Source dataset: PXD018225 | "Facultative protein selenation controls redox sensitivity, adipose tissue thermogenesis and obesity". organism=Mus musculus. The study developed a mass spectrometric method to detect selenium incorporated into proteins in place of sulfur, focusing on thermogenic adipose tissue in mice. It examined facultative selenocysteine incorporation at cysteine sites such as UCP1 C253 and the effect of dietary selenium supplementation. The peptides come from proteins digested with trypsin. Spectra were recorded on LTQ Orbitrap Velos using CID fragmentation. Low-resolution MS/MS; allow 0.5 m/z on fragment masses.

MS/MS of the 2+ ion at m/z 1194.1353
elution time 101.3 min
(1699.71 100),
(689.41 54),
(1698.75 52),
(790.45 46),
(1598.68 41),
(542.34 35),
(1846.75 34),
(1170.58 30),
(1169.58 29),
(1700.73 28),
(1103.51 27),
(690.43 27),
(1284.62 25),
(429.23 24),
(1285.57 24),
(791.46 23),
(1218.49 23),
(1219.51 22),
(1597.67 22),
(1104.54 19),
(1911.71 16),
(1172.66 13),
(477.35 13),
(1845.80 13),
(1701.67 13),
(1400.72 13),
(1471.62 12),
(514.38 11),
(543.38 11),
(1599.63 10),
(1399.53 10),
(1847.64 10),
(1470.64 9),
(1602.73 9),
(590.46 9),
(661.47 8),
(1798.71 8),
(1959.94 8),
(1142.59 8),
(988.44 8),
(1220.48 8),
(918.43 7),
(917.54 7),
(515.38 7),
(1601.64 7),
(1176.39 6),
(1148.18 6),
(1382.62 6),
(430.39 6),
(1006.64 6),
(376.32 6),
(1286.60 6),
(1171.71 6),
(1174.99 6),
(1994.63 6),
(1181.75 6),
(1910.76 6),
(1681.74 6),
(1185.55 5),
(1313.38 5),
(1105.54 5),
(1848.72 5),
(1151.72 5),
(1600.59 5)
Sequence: [+229.1629]-AQIFPMADDYTDSLITK[+229.1629]
Estimated confidence: 99%
PTMs: a TMT 6/10/11-plex tag on the N-terminus and a TMT 6/10/11-plex tag on K17; Calculated mass: 2386.2496 Da; Precursor error: +2.7 ppm; Matched intensity: 55%; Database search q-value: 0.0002; Order taken from the database: A1-Q2, T11-D12, S13-L14
Fragment assignments: 376.32 (y1+); 477.35 (y2+); 590.46 (y3+); 790.45 (y5+); 1006.64 (y7+); 1169.58 (y8+); 1284.62 (y9+); 1399.53 (y10+); 1470.64 (y11+); 1601.64 (y12+); 1698.75 (y13+); 1845.80 (y14+); 429.23 (b2+); 542.34 (b3+); 689.41 (b4+); 917.54 (b6+); 988.44 (b7+); 1103.51 (b8+); 1218.49 (b9+); 1597.67 (b12+); 1910.76 (b15+); 1151.72 (y8-H2O+); 1382.62 (y10-NH3+); 1681.74 (y13-NH3+); 514.38 (a3+); 661.47 (a4+); 430.39 (b2+ isotope); 543.38 (b3+ isotope); 690.43 (b4+ isotope); 791.46 (y5+ isotope); 1104.54 (b8+ isotope); 1285.57 (y9+ isotope)